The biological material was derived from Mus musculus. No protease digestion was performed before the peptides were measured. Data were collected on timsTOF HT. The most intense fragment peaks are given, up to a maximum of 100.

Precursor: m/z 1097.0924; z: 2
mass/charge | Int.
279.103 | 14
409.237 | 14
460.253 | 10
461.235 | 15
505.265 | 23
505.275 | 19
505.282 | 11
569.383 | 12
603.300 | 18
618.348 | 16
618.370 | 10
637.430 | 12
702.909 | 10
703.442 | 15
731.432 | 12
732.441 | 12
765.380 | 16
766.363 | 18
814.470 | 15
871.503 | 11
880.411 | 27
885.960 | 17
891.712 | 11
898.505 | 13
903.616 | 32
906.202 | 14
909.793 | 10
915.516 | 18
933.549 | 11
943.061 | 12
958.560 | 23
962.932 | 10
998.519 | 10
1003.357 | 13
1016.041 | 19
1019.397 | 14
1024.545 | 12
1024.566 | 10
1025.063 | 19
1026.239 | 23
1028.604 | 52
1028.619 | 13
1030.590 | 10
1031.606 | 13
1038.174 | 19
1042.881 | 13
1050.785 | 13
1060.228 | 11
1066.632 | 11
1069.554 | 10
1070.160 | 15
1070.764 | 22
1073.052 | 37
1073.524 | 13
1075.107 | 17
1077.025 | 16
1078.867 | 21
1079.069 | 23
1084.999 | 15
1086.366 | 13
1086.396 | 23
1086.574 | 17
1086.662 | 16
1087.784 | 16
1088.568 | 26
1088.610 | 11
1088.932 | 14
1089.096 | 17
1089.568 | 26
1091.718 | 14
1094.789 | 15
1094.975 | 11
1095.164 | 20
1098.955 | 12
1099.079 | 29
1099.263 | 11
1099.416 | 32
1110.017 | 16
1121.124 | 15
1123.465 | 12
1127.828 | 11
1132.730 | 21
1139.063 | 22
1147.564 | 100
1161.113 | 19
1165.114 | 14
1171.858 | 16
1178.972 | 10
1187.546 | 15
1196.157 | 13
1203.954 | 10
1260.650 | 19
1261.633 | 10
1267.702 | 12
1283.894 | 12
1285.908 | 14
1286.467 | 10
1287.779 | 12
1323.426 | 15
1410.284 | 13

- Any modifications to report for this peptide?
  No modification to report.

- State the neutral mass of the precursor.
  Subtract 1.00728 from the m/z and multiply the result by 2: 2192.170 Da.

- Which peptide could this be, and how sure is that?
  YDLLILTTIPGLNYRHYQ
Confidence in the match: 99%

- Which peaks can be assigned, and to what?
  - 603.300: y4+
- 766.363: y5+
- 880.411: y6+
- 1147.564: y9+
- 1260.650: y10+
- 279.103: b2+
- 505.265: b4+
- 618.348: b5+
- 731.432: b6+
- 814.470: b7-H2O+
- 915.516: b8-H2O+
- 1028.604: b9-H2O+
- 703.442: a6+
- 1088.568: parent-NH3++

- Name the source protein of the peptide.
  Epididymis-specific alpha-mannosidase (Man2b2, O54782), residues 536 to 553.

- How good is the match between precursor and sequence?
  The error is +3.3 ppm relative to the theoretical m/z of 1097.0888.

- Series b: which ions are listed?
  b2, b4, b5 and b6.

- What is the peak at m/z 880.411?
  You are looking at y6+ at m/z 880.411, which corresponds to the last 6 residues (NYRHYQ), charge 1+.